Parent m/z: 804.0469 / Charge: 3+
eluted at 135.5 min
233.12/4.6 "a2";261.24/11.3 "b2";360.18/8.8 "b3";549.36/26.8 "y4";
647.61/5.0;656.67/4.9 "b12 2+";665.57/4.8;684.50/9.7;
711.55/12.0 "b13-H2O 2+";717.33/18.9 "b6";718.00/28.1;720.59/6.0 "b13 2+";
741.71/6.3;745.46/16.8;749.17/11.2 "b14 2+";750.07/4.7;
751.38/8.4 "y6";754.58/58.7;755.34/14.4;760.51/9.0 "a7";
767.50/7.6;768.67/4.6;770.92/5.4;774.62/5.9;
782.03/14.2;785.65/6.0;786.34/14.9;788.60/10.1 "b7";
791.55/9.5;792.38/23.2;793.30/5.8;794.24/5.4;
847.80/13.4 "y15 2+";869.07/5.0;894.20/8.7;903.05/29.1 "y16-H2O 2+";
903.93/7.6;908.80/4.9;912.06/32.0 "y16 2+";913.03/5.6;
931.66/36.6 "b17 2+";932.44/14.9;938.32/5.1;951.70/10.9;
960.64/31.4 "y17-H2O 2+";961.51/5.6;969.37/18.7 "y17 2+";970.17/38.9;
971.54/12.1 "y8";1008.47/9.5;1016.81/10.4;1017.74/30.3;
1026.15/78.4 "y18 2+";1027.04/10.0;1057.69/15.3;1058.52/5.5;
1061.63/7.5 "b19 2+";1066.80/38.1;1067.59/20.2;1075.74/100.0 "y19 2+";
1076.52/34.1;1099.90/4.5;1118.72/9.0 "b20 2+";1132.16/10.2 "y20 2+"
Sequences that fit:
- FLVLDEADGLLSQGYSDFINR and a calcium ion in place of two protons (+37.947 Da), position not fixed by the fragments: 90%
Protein match: ATP-dependent RNA helicase DDX1 (Ddx1, Q641Y8) | Protein positions: 366-386 | Species: Rattus norvegicus | Precursor neutral mass: 2409.119 Da

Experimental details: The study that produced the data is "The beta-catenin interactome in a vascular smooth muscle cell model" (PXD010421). The sample originates from Rattus norvegicus. Experimental condition: strain: A10 (ATCC CRL-1476); material: aortic vascular smooth muscle cells; medium: high glucose DMEM with 10% fetal bovine serum; treatment: rabbit serum control pull-down; extract: immunoprecipitate eluate. Digestion: trypsin. The instrument was LTQ Orbitrap Elite, and the fragmentation method was CID. Fragment masses are of low resolution, good to about 0.5 m/z.